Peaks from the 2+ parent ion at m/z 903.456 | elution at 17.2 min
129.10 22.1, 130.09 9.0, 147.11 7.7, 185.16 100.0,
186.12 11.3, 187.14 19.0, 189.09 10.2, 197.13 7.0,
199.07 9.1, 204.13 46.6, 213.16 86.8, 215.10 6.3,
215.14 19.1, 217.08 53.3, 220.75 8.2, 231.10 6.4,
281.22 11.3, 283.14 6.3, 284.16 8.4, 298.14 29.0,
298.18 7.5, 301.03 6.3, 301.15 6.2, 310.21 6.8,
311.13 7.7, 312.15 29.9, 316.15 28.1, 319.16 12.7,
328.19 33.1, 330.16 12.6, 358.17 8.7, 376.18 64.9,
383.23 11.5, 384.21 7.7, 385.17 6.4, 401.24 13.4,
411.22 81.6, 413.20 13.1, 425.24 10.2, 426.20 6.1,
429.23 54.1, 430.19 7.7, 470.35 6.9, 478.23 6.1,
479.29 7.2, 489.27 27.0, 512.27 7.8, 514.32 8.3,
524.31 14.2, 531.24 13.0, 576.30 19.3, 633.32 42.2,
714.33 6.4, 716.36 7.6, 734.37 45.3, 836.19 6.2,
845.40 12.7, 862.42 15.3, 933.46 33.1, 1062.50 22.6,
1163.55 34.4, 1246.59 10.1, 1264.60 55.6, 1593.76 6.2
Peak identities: y1+ +K = 147.11, y2+ +G = 204.13, y3+ +D = 319.16, y4+ +G = 376.18, y5+ +I = 489.27, y6+ +S = 576.30, y7+ +G = 633.32, y8+ +T = 734.37, y9+ +Q = 862.42, y10+ +A = 933.46, y11+ +E = 1062.50, y12+ +T = 1163.55, y13+ +T = 1264.60, y16+ +DTI = 1593.76, b2+ +IV = 213.16, b3+ +D = 328.19, b4+ +T = 429.23, y1-H2O+ = 129.10, y1-NH3+ = 130.09, y2-H2O+ = 186.12, y3-H2O+ = 301.15, y4-H2O+ = 358.17, y8-H2O+ = 716.36, y9-NH3+ = 845.40, y13-H2O+ = 1246.59, b4-H2O+ = 411.22, b5-H2O+ = 524.31, a2+ = 185.16, a4+ = 401.24, int(TI-CO) = 187.14, int(DT-CO) = 189.09, int(TI-H2O) = 197.13, int(DT-H2O) = 199.07, int(VD) = 215.10, int(TI) = 215.14, int(DT) = 217.08, int(TE) = 231.10, int(VDT-H2O) = 298.14, int(DTI-H2O) = 312.15, int(VDT) = 316.15, int(DTI) = 330.16, int(TEAQ) = 430.19
Candidate sequences:
1. IVDTITTEAQTGSIGDGK (confident, 99%)
PTMs: none; Matched intensity: 86%; Bond coverage: 16 of 17; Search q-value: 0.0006; Protein: Regulatory protein P-II for glutamine synthetase (nrp, Q1PX08); Protein positions: 73-90; Protein's organism: Kuenenia stuttgartiensis; Observed mass: 1804.897 Da

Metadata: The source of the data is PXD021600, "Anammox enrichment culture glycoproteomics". Species in the dataset: Candidatus Kuenenia stuttgartensis and Candidatus Brocadia sapporoensis. Experimental condition: material: enrichment culture biomass. Protein digestion was performed with trypsin. Instrument = Q Exactive; fragmentation = HCD.